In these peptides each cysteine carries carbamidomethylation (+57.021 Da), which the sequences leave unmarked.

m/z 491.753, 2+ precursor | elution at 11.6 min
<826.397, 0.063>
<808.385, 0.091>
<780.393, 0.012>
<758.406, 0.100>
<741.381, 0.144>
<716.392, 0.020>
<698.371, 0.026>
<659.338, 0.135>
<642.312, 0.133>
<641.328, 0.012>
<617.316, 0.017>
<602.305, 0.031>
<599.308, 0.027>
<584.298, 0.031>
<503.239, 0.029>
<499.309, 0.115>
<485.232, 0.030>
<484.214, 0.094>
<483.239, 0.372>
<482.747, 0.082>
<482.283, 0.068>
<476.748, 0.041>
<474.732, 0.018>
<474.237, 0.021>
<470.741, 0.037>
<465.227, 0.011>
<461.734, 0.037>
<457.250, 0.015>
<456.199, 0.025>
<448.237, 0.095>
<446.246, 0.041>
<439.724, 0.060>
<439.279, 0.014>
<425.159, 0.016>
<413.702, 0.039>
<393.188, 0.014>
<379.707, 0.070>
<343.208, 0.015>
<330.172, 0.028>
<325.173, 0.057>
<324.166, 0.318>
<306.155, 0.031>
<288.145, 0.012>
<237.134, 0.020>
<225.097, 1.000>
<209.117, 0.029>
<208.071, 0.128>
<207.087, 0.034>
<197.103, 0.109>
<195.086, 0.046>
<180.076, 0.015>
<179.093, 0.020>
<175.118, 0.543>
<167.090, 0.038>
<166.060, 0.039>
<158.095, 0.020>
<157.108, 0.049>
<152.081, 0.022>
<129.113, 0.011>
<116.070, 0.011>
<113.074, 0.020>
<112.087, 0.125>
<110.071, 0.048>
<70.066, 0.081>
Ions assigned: y_1 +R at 175.118, y_4 +PAR at 499.309, y_5 +C at 659.338, y_5^2 at 330.172, y_6 +V at 758.406, y_6^2 at 379.707, y_7^2 +H at 448.237, b_2 +SH at 225.097, b_3 +V at 324.166, b_7 at 808.385, y_1-H2O at 157.108, y_4-NH3 at 482.283, y_5-NH3 at 642.312, y_6-NH3 at 741.381, y_7-NH3^2 at 439.724, b_2-H2O at 207.087, b_3-H2O at 306.155, a_2 at 197.103, a_7 at 780.393, p-H2O^2 at 482.747, p-NH3^2 at 483.239, int HV at 237.134, immonium P at 70.066, immonium H at 110.071, immonium R-NH3 at 112.087, immonium R at 129.113
Interpretation: SHVCPARR
Probability: 99%
Close rivals: none
PTMs: only the fixed ones
Chemical formula: C39H67N17O11S
Monoisotopic mass: 981.4927 Da
Matched intensity: 77%
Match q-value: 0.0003
Source protein: chitinase (MUK42_07715, A0A9E7E8B4)
Measured neutral mass: 981.491 Da
Order not fixed by the main ion series: P5-R7

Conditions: The sample derives from Musa AAB Group. Experimental condition: material: fruit pulp; extract: phenol extraction, ammonium acetate precipitation, tryptic digest. Protein cleavage by trypsin. The measurements were made on Q Exactive.